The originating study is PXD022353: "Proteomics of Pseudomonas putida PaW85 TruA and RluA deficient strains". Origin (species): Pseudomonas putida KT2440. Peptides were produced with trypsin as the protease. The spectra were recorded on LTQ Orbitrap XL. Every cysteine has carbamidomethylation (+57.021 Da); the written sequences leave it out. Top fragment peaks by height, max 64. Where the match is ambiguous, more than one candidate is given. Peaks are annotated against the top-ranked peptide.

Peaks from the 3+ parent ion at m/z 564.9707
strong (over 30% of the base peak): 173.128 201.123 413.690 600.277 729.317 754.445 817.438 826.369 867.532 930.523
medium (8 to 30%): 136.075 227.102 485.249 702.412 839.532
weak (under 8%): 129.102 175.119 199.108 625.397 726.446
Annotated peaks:
  175.119 y1
  485.249 y3
  600.277 y4
  729.317 y5
  826.369 y6
  413.690 y6 2+
  625.397 b5
  754.445 b6
  867.532 b7
  726.446 a6
  839.532 a7
  199.108 internal-PE-CO
  227.102 internal-PE
  136.075 immonium Y
Candidates:
#1 LLRLEELPEDFYR | 0.99
Modified residues: none; Formula: C78H121N19O23; Precursor mass error: +1.2 ppm; Bond coverage: 7 of 12; Source protein: histidine kinase (PP_3761, Q88GG3); Residues: 320-332; Taxon: Pseudomonas putida; Precursor neutral mass: 1691.890 Da; Residues whose order the peaks leave open: L1-E5, F11-Y12